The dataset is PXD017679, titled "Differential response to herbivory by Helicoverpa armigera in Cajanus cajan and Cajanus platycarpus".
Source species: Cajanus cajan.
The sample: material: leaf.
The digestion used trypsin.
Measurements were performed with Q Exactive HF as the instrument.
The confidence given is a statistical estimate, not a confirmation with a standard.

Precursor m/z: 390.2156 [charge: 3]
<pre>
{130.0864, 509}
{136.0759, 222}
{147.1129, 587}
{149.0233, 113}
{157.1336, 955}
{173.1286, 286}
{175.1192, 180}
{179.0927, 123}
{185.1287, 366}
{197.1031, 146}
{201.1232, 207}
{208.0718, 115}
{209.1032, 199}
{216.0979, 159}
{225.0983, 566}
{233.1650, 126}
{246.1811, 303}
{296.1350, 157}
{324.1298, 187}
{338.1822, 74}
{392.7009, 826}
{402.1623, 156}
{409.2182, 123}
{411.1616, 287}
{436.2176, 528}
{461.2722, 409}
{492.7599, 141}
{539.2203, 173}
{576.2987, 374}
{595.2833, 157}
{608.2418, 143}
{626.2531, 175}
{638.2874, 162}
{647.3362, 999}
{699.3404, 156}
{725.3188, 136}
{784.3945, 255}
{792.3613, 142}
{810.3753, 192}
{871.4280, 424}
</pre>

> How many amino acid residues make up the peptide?
11 residues long.

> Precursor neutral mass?
Computed: 1167.625 Da. Method: (m/z − 1.00728) × 3.

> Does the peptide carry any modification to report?
Negative.

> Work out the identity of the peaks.
130.0864: y1-NH3, 147.1129: y1, 157.1336: a2, 173.1286: internal LS-CO, 185.1287: b2, 197.1031: internal SH-CO, 201.1232: internal LS, 209.1032: internal HA, 216.0979: internal SQ, 225.0983: internal SH, 246.1811: y2, 296.1350: internal SHA, 324.1298: internal HAD, 338.1822: internal LSH, 392.7009: y7++, 402.1623: internal ADSQ, 409.2182: internal ALSH, 411.1616: internal SHAD, 436.2176: y8++, 461.2722: y4, 492.7599: y9++, 576.2987: y5, 647.3362: y6, 784.3945: y7, 871.4280: y8

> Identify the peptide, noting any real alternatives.
1. LALSHADSQVK - 99%

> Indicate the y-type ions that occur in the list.
y1, y2, y4, y5, y6, y7, y8 and y9.